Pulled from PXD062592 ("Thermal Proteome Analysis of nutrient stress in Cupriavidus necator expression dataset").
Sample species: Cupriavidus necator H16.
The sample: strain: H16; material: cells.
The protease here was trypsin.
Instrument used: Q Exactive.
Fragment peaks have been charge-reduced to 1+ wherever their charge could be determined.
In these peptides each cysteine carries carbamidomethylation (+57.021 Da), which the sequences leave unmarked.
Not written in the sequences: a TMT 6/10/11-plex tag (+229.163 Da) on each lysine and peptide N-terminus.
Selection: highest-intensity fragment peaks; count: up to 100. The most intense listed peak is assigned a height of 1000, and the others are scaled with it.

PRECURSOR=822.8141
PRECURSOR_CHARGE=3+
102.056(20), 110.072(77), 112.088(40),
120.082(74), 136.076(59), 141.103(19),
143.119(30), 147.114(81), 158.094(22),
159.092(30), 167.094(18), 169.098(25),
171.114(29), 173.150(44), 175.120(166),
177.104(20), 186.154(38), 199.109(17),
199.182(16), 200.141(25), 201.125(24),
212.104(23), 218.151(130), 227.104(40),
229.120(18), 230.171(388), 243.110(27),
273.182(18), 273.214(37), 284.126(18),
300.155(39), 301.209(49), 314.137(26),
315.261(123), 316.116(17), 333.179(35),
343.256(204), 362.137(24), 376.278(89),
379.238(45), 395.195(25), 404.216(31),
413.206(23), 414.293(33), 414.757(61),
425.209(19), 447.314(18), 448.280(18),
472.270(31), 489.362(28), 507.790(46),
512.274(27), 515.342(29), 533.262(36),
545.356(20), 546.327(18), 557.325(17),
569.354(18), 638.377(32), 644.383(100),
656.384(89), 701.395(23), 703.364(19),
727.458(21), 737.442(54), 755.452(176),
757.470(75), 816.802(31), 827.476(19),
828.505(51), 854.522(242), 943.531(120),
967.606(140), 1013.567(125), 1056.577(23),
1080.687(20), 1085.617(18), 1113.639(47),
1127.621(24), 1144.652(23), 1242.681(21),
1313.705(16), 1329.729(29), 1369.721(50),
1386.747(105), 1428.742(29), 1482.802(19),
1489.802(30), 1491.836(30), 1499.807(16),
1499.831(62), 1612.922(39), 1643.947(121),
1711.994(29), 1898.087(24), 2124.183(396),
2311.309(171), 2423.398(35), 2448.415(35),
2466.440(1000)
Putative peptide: LPESVVIIGGGAAGTAAVETLRR, confident
Mods: only the fixed ones
Calculated mass: 2465.4169 Da
Matched intensity: 59%
Backbone bonds with an ion: 11 of 22
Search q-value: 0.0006
Protein: Pyridine nucleotide-disulfide oxidoreductase (H16_B0945, Q0K2N8)
Protein positions: 126-148
Marked peaks: 102.056 E immonium; 112.088 R-NH3 immonium; 158.094 y1-NH3; 175.120 y1; 230.171 intact tag; 243.110 internal GGGA; 273.182 y4++; 300.155 internal AVE; 314.137 internal PES; 315.261 a1; 343.256 b1; 413.206 internal PESV; 512.274 internal PESVV; 545.356 y4; 569.354 b3; 638.377 b4-H2O; 656.384 b4; 727.458 a5; 737.442 b5-H2O; 755.452 b5; 827.476 y7-NH3; 854.522 b6; 967.606 b7; 1056.577 y10-NH3; 1080.687 b8; 1127.621 y11-NH3; 1144.652 y11; 1329.729 y14; 1369.721 y15-NH3; 1386.747 y15; 1482.802 y16-NH3; 1499.831 y16; 1612.922 y17; 1711.994 y18; 1898.087 y20; 2124.183 y22; 2466.440 prec